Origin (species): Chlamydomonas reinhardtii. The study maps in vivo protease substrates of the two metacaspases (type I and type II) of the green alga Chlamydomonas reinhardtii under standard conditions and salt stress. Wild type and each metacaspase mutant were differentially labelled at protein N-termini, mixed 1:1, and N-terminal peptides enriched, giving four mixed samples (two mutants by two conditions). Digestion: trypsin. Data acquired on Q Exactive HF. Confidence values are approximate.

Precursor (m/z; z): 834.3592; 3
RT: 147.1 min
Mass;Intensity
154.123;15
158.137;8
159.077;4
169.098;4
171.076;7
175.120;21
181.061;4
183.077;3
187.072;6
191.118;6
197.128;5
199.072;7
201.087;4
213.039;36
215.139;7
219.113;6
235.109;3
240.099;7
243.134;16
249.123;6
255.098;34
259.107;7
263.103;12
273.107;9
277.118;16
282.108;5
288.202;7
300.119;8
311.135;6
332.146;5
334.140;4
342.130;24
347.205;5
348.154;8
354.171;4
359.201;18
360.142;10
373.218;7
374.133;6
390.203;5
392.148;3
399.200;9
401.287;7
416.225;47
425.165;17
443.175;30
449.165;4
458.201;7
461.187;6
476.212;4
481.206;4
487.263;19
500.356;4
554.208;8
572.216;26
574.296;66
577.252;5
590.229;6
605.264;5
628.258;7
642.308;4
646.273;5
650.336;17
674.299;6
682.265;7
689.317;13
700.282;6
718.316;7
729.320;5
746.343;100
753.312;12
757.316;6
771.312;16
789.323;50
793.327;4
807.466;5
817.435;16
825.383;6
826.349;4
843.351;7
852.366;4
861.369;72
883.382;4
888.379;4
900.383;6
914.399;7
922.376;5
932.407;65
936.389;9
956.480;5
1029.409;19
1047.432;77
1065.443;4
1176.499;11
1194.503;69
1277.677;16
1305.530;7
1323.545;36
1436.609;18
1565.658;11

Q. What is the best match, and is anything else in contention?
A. (+42.01)-TESTEQAFELEFDADGDSAGPSR [confident, 99%]

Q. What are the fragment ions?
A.
y1 175.12
y3 359.20
y4 416.23
y5 487.26
y6 574.30
y7 689.32
y8 746.34
y9 861.37
y10 932.41
y11 1047.43
y12 1194.50
y13 1323.55
y14 1436.61
y15 1565.66
b2 273.11
b3 360.14
b4 461.19
b5 590.23
b7 789.32
b8 936.39
b9 1065.44
y4-NH3 399.20
y8-NH3 729.32
y9-H2O 843.35
y10-H2O 914.40
y10-NH3++ 458.20
y11-H2O 1029.41
y12-H2O 1176.50
y13-H2O 1305.53
y17-H2O++ 883.38
b2-H2O 255.10
b3-H2O 342.13
b4-H2O 443.18
b5-H2O 572.22
b6-H2O 700.28
b7-H2O 771.31
a3 332.15
SA internal 159.08
DA internal 187.07
AF-CO internal 191.12
EL-CO internal 215.14
AF internal 219.11
FD-CO internal 235.11
EL internal 243.13
FE-CO internal 249.12
FE-H2O internal 259.11
FD internal 263.10
FE internal 277.12
FDA internal 334.14
AFE internal 348.15
EFD-H2O internal 374.13
FEL internal 390.20
EFD internal 392.15
FDAD internal 449.17
EQAF internal 476.21

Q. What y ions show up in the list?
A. y1, y3, y4, y5, y6, y7, y8, y9, y10, y11, y12, y13, y14 and y15.

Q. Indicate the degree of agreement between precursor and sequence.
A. Calculation gives m/z 834.3577, hence an error of +1.8 ppm.

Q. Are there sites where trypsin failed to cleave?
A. No, none.

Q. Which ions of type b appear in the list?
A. b2, b3, b4, b5, b7, b8 and b9.